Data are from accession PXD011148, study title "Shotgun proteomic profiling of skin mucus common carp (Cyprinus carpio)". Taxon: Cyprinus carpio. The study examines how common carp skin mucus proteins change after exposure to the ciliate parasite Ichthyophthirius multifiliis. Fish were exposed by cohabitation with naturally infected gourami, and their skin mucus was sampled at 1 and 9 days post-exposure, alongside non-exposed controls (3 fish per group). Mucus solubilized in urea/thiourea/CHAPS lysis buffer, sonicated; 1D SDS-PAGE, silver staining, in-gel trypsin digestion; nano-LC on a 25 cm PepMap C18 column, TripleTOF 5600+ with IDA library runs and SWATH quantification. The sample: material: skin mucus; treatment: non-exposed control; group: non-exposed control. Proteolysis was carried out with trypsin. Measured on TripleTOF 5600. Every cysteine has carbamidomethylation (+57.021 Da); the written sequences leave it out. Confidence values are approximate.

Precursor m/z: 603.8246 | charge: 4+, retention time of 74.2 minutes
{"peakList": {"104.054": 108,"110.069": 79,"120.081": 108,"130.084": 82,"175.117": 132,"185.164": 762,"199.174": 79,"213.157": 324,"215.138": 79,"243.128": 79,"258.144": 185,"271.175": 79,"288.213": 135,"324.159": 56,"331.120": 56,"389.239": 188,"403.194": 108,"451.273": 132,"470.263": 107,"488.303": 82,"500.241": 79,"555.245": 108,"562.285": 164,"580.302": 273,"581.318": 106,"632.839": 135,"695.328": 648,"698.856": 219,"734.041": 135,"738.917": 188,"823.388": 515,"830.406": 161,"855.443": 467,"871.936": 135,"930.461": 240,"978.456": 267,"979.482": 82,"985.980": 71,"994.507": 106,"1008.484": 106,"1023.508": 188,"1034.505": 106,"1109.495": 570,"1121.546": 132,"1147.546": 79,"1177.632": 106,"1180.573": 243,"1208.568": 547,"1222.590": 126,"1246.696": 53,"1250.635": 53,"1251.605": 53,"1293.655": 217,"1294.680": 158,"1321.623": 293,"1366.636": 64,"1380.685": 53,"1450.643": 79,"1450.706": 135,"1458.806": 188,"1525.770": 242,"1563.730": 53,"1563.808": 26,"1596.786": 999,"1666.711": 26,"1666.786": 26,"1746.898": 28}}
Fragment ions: 175.117 y(1)+; 451.273 y(3)+; 580.302 y(4)+; 695.328 y(5)+; 823.388 y(6)+; 1023.508 y(8)+; 1251.605 y(10)+; 1366.636 y(11)+; 830.406 y(13)++; 930.461 y(15)++; 994.507 y(16)++; 734.041 y(18)+++; 213.157 b(2)+; 738.917 b(13)++; 271.175 y(2)-NH3+; 562.285 y(4)-H2O+; 403.194 y(6)-H2O++; 985.980 y(16)-NH3++; 1458.806 b(13)-H2O+; 185.164 a(2)+; 500.241 internal-RDLD; 110.069 imm. H
Match: LVVLQTVHRDLDSIQDEYLR [confident, 99%]
Modifications: none | Monoisotopic mass: 2411.2809 Da | Precursor error: -4.8 ppm | Share of listed intensity explained: 39% | Cleavages seen: 13 of 19 | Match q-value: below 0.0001 | Observed mass: 2411.269 Da | Order not shown by the fragments: L1-V2, V3-L4, T6-V7, H8-R9, L11-D12, Y18-L19